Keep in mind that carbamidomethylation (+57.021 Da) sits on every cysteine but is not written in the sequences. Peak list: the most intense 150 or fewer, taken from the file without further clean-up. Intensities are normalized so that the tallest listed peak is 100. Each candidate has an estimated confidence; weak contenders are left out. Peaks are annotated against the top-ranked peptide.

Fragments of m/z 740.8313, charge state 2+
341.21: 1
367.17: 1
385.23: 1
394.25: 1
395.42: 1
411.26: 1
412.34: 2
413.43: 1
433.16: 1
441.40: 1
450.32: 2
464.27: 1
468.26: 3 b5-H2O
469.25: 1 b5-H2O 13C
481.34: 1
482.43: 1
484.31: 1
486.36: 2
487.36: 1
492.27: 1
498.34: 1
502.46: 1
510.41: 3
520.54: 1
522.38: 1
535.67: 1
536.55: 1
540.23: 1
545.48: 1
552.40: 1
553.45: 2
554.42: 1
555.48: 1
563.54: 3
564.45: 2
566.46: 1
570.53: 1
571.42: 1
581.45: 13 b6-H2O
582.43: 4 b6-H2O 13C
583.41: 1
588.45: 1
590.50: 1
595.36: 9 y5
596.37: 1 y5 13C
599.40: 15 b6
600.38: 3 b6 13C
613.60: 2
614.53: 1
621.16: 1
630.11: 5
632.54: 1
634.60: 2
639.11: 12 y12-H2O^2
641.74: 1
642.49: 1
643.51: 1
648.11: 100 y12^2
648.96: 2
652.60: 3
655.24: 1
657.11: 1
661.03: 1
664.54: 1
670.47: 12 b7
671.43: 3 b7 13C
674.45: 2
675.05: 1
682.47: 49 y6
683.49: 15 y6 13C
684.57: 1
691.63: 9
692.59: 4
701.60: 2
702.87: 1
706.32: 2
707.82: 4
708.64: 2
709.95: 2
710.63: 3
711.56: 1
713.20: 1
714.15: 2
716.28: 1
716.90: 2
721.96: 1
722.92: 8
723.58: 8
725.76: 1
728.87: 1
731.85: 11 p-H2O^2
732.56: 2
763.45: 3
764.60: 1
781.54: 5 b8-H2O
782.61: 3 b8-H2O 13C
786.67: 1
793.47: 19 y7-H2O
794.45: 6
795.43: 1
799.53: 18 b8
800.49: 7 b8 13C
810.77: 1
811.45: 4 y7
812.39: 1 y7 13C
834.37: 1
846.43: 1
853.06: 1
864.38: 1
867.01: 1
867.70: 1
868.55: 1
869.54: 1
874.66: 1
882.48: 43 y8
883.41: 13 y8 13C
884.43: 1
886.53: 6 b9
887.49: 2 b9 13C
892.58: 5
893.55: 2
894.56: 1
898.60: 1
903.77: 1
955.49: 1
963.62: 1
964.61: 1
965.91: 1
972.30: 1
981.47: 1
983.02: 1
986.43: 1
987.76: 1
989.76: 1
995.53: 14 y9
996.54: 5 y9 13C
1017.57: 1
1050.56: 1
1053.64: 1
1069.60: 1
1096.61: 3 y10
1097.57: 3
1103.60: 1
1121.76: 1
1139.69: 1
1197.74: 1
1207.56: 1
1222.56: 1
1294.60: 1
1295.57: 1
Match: DAPTTLAESPSS[Phospho]PK
Match confidence: 0.90
Next best: DAPTTLAESPS[Phospho]SPK (0.05)
Modified residues: phosphorylation on S12
Elemental formula: C59H98N15O27P
Precursor error: -0.9 ppm
Species: Mus musculus

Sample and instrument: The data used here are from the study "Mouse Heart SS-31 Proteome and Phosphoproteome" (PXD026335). Origin (species): Mus musculus. Sample details: material: heart; extract: phosphopeptide enrichment (Fe-IMAC); method: LTQ Orbitrap Velos, CID ion trap MS/MS. Proteolysis was carried out with trypsin. The fragments were produced by CID. MS2 resolution: low (0.5 m/z tolerance).